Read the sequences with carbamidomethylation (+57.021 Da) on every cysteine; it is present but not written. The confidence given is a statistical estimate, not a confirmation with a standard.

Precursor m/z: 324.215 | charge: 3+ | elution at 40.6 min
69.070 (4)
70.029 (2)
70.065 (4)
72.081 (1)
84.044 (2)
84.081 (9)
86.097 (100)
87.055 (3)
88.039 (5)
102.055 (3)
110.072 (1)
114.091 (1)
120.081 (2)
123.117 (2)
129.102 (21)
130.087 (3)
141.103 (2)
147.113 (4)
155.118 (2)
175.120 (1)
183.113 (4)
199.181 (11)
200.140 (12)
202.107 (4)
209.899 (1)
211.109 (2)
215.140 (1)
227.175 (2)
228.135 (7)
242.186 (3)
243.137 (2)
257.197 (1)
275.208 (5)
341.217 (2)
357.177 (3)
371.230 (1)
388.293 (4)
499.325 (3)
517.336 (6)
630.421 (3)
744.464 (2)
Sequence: LINIELKK (firm)
Modified residues: none
Formula: C45H83N11O12
Calculated mass: 969.6223 Da
Intensity explained: 85%
Bonds covered: 6 of 7
Precursor neutral mass: 969.623 Da
Ion assignments:
69.070 (4) = n/a
70.029 (2) = n/a
70.065 (4) = n/a
72.081 (1) = n/a
84.044 (2) = immonium E-H2O
84.081 (9) = immonium K-NH3
86.097 (100) = immonium L/I
87.055 (3) = immonium N
88.039 (5) = n/a
102.055 (3) = immonium E
110.072 (1) = n/a
114.091 (1) = n/a
120.081 (2) = n/a
123.117 (2) = n/a
129.102 (21) = y1-H2O+
130.087 (3) = y1-NH3+
141.103 (2) = n/a
147.113 (4) = y1+
155.118 (2) = n/a
175.120 (1) = n/a
183.113 (4) = n/a
199.181 (11) = a2+
200.140 (12) = internal-IN-CO
202.107 (4) = n/a
209.899 (1) = n/a
211.109 (2) = n/a
215.140 (1) = internal-IE-CO
227.175 (2) = b2+
228.135 (7) = internal-IN
242.186 (3) = internal-LK
243.137 (2) = internal-IE
257.197 (1) = y2-H2O+
275.208 (5) = y2+
341.217 (2) = b3+
357.177 (3) = internal-NIE
371.230 (1) = internal-ELK
388.293 (4) = y3+
499.325 (3) = y4-H2O+
517.336 (6) = y4+
630.421 (3) = y5+
744.464 (2) = y6+

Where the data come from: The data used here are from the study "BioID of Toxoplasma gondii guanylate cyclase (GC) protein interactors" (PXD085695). The sample is from Toxoplasma gondii RH. Tachyzoites grown in HFF with 160 µM biotin for 18 h, lysed in RIPA; streptavidin magnetic bead capture, stringent washes, on-bead trypsin digestion; nanoLC-MS/MS on CSH C18 (2 h gradient), Q Exactive HF. Proteolytic enzyme: trypsin.